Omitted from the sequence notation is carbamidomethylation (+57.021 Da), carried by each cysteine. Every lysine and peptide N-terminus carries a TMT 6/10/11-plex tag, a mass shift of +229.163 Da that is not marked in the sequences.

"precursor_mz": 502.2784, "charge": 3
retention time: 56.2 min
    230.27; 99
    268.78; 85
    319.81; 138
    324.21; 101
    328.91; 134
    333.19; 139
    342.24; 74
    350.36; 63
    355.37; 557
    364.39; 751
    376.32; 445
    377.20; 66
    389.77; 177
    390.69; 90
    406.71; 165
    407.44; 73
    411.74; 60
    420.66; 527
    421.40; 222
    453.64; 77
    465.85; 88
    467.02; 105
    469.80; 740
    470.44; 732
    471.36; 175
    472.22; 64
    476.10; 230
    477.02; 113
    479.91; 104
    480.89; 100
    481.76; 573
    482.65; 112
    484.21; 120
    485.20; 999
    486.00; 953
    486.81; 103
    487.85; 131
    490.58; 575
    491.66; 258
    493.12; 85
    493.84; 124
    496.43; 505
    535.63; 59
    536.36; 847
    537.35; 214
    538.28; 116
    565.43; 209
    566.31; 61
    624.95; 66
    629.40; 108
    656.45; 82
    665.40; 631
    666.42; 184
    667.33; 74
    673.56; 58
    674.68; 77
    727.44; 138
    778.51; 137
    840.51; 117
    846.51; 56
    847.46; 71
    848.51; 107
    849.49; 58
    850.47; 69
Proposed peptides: {"SHTTALECK": "near certain"}
Modified residues: only the fixed ones
Formula: C58[13C]8H111N15[15N]2O20S
Calculated mass: 1503.8121 Da
Precursor error: +0.8 ppm
Explained intensity: 49%
Backbone bonds with an ion: 6 of 8
Annotated peaks: 268.78 y2^2+ | 319.81 b4-H2O^2+ | 328.91 b4^2+ | 333.19 y3^2+ | 355.37 b5-H2O^2+ | 364.39 b5^2+ | 376.32 y1 | 377.20 y1 M+1 | 389.77 y4^2+ | 411.74 b6-H2O^2+ | 420.66 b6^2+ | 476.10 y6^2+ | 485.20 b7^2+ | 496.43 precursor-H2O^3+ | 536.36 y2 | 565.43 b8^2+ | 656.45 b4 | 665.40 y3 | 666.42 y3 M+1 | 727.44 b5 | 778.51 y4 | 840.51 b6

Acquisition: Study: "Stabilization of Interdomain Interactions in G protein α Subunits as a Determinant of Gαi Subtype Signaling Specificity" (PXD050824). Sample source (organism): Homo sapiens. Proximity-labeling proteomics compared the interaction partners of the closely related G protein subunits Gαi1 and Gαi2 to explain why Gαi1 engages targets such as PDZ-RhoGEF more strongly. Labeled proteins were digested on bead, multiplexed with TMT 11-plex and fractionated, so each run mixes all conditions. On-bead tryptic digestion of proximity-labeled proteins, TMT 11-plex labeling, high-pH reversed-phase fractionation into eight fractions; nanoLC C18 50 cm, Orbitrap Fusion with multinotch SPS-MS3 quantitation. Peptides were produced with trypsin as the protease. Recorded with CID fragmentation (instrument: Orbitrap Fusion). Expect fragment mass errors of up to 0.5 m/z.